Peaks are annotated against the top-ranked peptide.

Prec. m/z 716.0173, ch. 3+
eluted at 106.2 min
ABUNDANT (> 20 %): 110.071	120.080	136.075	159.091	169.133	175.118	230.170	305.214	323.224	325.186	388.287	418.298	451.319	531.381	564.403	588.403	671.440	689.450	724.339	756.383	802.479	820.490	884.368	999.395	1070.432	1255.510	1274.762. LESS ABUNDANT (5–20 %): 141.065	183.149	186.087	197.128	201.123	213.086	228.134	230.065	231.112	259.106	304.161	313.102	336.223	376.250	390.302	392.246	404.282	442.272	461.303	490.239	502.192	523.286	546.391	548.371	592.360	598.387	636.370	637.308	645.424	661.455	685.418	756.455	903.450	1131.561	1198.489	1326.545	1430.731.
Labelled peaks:
- imm(F), 120.080
- imm(W), 159.091
- y1, 175.118
- int. AGG, 186.087
- y2, 304.161
- tag ion, 305.214
- a1, 390.302
- b1, 418.298
- y3, 490.239
- b2, 531.381
- b3, 588.403
- y4, 637.308
- a4, 661.455
- b4-H2O, 671.440
- b4, 689.450
- y5, 724.339
- b5-H2O, 802.479
- b5, 820.490
- y6, 884.368
- y7, 999.395
- y8, 1070.432
- y10, 1198.489
- y11, 1255.510
- y12, 1326.545
Call: [TMTpro]-LLGTMAGGAADC[Carbamidomethyl]SFWER
Reliability: near certain, 99%
Modified residues: a TMTpro tag on the N-terminus and carbamidomethylation on C12
Chemical formula: C87[13C]7H145N23[15N]2O28S2
Precursor mass error: -0.3 ppm
Share of listed intensity explained: 52%
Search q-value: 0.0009
Protein: Proteasome subunit beta type-5 (Psmb5, O55234)
Neutral mass: 2145.030 Da
Residues the ladder does not order: G8-A9

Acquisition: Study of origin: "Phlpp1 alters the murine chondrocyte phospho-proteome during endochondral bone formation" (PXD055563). The analysed material came from Mus musculus. Sample details: material: chondrocytes; extract: total protein (unenriched); fraction: 01. Cleaved with trypsin. Mass spectrometer used: Orbitrap Fusion Lumos.